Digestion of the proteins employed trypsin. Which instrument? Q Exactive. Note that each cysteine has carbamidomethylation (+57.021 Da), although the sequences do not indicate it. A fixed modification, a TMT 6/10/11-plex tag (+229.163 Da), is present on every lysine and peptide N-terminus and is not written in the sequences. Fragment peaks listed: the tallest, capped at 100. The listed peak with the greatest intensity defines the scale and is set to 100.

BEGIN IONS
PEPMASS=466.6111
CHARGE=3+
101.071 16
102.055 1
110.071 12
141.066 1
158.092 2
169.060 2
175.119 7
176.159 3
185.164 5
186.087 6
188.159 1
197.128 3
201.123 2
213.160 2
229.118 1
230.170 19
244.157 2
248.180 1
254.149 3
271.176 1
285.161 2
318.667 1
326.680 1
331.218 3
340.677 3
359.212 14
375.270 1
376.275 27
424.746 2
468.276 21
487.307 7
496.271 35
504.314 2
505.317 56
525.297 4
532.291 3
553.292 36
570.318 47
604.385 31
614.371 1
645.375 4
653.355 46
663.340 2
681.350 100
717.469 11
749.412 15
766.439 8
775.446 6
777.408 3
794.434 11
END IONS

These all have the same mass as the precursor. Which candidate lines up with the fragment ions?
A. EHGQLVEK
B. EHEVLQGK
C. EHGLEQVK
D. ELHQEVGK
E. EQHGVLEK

A - EHGQLVEK.

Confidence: high, 99%
Matched peaks: {"immonium Q": 101.07, "immonium E": 102.06, "immonium H": 110.07, "int. GQ-CO": 158.09, "int. LV-CO": 185.16, "int. GQ": 186.09, "int. VE-CO": 201.12, "int. LV": 213.16, "int. VE": 229.12, "whole tag": 230.17, "y2-H2O 2+": 244.16, "a1": 331.22, "b1": 359.21, "y1": 376.28, "a2": 468.28, "y2-H2O": 487.31, "b2": 496.27, "y2": 505.32, "a3": 525.30, "b3": 553.29, "y3": 604.39, "a4": 653.36, "b4-H2O": 663.34, "b4": 681.35, "y4": 717.47, "a5": 766.44, "b5-NH3": 777.41, "b5": 794.43}